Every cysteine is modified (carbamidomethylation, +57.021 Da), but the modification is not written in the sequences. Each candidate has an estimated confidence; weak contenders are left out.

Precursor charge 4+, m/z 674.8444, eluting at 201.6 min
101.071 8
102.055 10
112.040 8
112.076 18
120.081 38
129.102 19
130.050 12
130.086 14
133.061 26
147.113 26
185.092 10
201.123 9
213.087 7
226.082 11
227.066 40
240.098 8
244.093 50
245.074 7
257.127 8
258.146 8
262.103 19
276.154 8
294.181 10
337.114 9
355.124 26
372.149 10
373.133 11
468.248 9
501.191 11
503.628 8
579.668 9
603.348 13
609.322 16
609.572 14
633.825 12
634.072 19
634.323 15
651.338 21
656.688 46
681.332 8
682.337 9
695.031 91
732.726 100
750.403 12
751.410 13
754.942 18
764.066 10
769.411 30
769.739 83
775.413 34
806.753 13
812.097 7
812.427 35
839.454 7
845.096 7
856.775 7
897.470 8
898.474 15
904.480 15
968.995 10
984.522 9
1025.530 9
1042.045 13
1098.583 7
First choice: [Acetyl]-SDQQLDCALDLMRRLPPQQIEK (confident)
Mods: acetylation on the N-terminus | Formula: C113H190N34O38S2 | Calculated monoisotopic mass: 2695.3422 Da | Error: +2.3 ppm | Intensity explained: 52% | Cleavages seen: 12 of 21 | Organism: Homo sapiens | Measured neutral mass: 2695.348 Da | Order taken from the database: L9-D10, L11-L15, P16-I20
Fragment assignments: y1 = 147.11 | y2 = 276.15 | y7 = 839.45 | y12++ = 754.94 | y12+++ = 503.63 | y14+++ = 579.67 | y15+++ = 603.35 | y16++ = 984.52 | y16+++ = 656.69 | y17++ = 1042.05 | y17+++ = 695.03 | y18++ = 1098.58 | y18+++ = 732.73 | y19+++ = 775.41 | b1 = 130.05 | b2 = 245.07 | b3 = 373.13 | b4 = 501.19 | y1-H2O = 129.10 | y1-NH3 = 130.09 | y2-H2O = 258.15 | b2-H2O = 227.07 | b3-H2O = 355.12 | a1 = 102.06 | DQ internal = 244.09 | QQ internal = 257.13 | DQQ internal = 372.15 | immonium Q = 101.07

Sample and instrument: organism=Homo sapiens. Recorded for this sample: material: colorectal tissue, microdissected cells (FFPE); clinical group: adenoma. Digest: trypsin. Fragmentation technique: HCD.